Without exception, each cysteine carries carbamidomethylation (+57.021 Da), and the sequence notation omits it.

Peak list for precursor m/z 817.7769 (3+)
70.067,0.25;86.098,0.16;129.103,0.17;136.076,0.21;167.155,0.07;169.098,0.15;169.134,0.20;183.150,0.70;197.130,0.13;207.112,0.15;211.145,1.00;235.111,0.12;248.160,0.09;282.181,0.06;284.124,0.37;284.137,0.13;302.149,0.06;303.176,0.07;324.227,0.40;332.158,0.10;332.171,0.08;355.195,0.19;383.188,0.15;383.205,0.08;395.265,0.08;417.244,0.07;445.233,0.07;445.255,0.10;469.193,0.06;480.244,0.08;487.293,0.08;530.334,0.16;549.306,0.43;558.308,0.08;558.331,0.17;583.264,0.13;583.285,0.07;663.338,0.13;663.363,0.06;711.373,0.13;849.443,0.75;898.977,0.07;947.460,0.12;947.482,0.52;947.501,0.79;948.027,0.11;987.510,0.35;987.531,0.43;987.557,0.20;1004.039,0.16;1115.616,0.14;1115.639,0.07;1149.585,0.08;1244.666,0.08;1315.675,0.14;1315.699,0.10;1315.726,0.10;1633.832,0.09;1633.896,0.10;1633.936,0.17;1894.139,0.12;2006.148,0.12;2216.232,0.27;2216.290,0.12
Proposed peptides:
1. YAPLLPVPADVAEKPNINPGFTK - very strong
Elemental formula: C115H179N27O32; Intensity explained: 51%; Source protein: Threonine synthase (SGL43_03339, A0ABN8V497); Protein positions: 75-97
Peak assignments: 70.067 -> imm(P) | 86.098 -> imm(L/I) | 129.103 -> y1-18 | 136.076 -> imm(Y) | 207.112 -> a2 | 235.111 -> b2 | 248.160 -> y2 | 282.181 -> int APL | 284.124 -> int PAD | 302.149 -> int PGF | 324.227 -> int PLL | 332.158 -> b3 | 332.171 -> y6(2+) | 355.195 -> int EKP | 383.188 -> int VPAD | 395.265 -> int APLL | 480.244 -> int PVPAD | 530.334 -> a5 | 549.306 -> y5 | 558.308 -> y10(2+) | 558.331 -> b5 | 663.338 -> y6 | 849.443 -> y16(2+) | 898.977 -> y17(2+) | 947.501 -> y18(2+) | 987.531 -> y9 | 1004.039 -> y19(2+) | 1115.616 -> y10 | 1244.666 -> y11 | 1315.699 -> y12

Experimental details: The sample comes from Streptomyces globisporus. Proteolysis was carried out with trypsin. For these measurements the instrument was TripleTOF 5600.